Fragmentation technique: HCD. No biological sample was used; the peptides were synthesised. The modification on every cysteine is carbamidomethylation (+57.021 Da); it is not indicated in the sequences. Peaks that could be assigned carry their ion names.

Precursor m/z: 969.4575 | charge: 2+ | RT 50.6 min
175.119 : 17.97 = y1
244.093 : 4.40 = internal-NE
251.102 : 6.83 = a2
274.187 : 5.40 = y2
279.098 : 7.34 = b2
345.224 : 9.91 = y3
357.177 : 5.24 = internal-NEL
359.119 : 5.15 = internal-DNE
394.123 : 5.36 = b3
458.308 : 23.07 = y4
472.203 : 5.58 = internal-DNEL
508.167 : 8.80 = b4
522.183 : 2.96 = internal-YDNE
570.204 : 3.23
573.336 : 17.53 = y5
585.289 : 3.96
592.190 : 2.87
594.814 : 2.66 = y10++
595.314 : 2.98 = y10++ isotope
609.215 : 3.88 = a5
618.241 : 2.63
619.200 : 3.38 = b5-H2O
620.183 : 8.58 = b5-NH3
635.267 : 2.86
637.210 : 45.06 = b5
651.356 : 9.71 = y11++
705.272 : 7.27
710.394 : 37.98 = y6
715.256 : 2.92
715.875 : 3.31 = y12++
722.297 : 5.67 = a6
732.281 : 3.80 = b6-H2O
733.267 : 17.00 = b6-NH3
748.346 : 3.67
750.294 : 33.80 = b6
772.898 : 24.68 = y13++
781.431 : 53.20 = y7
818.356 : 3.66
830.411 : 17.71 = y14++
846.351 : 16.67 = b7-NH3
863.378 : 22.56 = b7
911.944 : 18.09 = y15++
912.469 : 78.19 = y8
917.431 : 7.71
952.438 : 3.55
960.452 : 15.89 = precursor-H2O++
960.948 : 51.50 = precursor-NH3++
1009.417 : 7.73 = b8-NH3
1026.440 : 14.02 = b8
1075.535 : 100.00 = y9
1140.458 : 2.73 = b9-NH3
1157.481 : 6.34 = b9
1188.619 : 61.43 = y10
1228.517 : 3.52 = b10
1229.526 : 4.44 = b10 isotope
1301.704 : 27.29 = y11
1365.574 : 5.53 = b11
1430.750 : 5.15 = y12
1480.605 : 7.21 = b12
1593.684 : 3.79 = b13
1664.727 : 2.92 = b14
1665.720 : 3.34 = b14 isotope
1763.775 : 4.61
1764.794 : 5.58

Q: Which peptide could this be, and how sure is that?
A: DYDNELLYMAHDLAVR
P(correct): 99%

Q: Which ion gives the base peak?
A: m/z 1075.535 represents y9, namely the last 9 residues (YMAHDLAVR), charge 1+.